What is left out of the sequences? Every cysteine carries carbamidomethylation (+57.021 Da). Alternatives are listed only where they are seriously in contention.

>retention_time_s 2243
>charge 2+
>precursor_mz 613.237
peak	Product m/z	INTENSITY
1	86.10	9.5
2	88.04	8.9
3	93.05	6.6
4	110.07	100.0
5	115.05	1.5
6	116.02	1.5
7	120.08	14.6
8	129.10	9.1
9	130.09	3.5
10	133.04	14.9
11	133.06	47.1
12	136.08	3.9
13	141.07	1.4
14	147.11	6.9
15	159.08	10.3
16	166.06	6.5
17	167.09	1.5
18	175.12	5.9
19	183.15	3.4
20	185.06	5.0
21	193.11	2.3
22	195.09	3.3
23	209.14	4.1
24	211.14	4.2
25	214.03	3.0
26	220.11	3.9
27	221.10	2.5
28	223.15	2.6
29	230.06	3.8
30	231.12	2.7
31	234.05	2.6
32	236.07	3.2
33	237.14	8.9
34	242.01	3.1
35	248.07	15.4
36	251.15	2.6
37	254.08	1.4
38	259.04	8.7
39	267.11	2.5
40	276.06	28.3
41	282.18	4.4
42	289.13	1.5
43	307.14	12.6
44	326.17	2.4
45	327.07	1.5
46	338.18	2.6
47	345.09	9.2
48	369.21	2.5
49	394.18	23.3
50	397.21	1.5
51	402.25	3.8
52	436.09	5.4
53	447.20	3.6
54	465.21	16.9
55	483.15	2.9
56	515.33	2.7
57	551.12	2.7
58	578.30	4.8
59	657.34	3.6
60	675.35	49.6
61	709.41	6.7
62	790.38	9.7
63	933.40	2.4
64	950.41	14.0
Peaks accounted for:
m/z 147.11: y1 +K
m/z 307.14: y2 +C
m/z 394.18: y3 +S
m/z 465.21: y4 +A
m/z 578.30: y5 +L
m/z 675.35: y6 +P
m/z 338.18: y6(2+)
m/z 790.38: y7 +D
m/z 950.41: y8 +C
m/z 276.06: b2 +DC
m/z 436.09: b3 +C
m/z 551.12: b4 +D
m/z 129.10: y1-18
m/z 130.09: y1-17
m/z 289.13: y2-18
m/z 447.20: y4-18
m/z 657.34: y6-18
m/z 88.04: a1
m/z 248.07: a2
m/z 282.18: PLA internal
m/z 326.17: DPL internal
m/z 369.21: PLAS internal
m/z 397.21: DPLA internal
m/z 86.10: imm(L/I)
m/z 133.04: imm(C(cam))
Matches:
#1 DCCDPLASCK (confidence 99%)
PTMs: only the fixed ones
Explained intensity: 46%
Species: Dreissena polymorpha
Precursor neutral mass: 1224.459 Da
Order not fixed by the main ion series: D1-C2

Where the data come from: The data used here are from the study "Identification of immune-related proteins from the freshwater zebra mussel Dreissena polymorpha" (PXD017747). Taxon: Dreissena polymorpha. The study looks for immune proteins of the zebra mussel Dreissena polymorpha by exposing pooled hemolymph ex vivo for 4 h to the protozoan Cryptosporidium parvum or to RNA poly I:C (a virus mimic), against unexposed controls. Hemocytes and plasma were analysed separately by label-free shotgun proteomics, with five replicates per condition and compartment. Digest: trypsin. Spectra were acquired on Q Exactive HF.